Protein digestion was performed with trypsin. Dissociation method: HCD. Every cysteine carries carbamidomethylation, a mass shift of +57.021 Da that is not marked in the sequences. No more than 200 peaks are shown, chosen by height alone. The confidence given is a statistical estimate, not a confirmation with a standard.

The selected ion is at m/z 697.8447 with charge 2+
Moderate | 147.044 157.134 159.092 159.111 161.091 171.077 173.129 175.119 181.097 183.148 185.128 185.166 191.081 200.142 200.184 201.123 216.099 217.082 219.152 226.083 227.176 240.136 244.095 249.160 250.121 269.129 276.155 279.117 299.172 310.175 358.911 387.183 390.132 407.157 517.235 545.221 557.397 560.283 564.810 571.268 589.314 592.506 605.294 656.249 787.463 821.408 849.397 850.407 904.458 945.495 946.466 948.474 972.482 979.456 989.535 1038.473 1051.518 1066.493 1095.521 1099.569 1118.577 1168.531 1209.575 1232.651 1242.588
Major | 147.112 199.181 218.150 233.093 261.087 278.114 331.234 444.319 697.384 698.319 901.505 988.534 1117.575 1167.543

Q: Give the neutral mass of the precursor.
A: First m/z − 1.00728, then × 2: 1393.675 Da.

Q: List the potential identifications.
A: YNESNDDILIAK
Confidence: 99%

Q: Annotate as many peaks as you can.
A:
m/z 147.112: y1
m/z 218.150: y2
m/z 331.234: y3
m/z 444.319: y4
m/z 557.397: y5
m/z 787.463: y7
m/z 901.505: y8
m/z 988.534: y9
m/z 1117.575: y10
m/z 278.114: b2
m/z 407.157: b3
m/z 200.142: y2-H2O
m/z 201.123: y2-NH3
m/z 1099.569: y10-H2O
m/z 261.087: b2-NH3
m/z 390.132: b3-NH3
m/z 250.121: a2
m/z 157.134: internal IA-CO
m/z 185.128: internal IA
m/z 199.181: internal IL-CO
m/z 216.099: internal NE-CO
m/z 217.082: internal ES
m/z 226.083: internal NE-H2O
m/z 227.176: internal IL
m/z 244.095: internal NE
m/z 200.184: internal IL-CO 13C
m/z 219.152: y2 13C
m/z 279.117: b2 13C
m/z 989.535: y9 13C
m/z 1118.577: y10 13C

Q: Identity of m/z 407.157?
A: Identity of m/z 407.157: b3 - the first 3 residues (YNE), charge 1+.

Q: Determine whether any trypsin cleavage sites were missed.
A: No site was missed.